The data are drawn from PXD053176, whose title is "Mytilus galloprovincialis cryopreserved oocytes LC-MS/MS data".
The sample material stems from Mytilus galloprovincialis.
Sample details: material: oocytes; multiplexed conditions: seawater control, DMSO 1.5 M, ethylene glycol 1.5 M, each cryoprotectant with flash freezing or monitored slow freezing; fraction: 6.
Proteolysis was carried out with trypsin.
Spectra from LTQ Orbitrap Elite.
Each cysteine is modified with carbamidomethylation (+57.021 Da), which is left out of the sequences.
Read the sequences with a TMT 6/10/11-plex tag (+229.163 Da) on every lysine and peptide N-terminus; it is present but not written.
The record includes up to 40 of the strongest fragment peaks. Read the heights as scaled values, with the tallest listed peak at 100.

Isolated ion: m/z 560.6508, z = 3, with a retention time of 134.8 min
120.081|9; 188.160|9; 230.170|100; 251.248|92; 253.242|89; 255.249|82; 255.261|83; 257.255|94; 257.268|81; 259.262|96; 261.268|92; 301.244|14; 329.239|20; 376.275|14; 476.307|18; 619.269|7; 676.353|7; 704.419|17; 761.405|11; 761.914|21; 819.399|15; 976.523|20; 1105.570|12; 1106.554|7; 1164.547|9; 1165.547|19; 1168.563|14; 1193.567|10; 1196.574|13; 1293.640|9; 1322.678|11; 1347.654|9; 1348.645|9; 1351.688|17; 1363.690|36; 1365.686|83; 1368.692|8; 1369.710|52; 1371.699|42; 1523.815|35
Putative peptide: unknown